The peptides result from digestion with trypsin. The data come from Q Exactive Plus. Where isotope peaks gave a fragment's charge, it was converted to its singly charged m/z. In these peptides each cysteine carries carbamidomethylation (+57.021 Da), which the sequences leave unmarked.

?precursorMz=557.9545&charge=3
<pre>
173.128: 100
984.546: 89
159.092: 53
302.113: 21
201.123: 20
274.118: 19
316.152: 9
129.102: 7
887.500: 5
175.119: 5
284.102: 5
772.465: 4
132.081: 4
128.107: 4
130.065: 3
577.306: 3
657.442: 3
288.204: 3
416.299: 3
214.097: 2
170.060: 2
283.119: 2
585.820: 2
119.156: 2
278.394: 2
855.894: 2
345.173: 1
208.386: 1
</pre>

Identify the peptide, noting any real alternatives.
{"TVDWWPDDQIKLR": "99%"}

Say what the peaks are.
ion	m/z
Imm-W	159.092
a2	173.128
y1	175.119
b2	201.123
int. DW-CO	274.118
y2	288.204
int. DW	302.113
b3	316.152
y3	416.299
y9-NH3++	577.306
y9++	585.820
y5	657.442
y6	772.465
y7	887.500
y8	984.546

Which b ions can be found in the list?
b2 and b3.

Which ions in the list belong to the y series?
y1, y2, y3, y5, y6, y7, y8 and y9.

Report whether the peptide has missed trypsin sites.
The chain stayed uncut after K11, which makes 1.

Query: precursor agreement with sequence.
From the calculated m/z, 557.9545, an error of 0.0 ppm follows.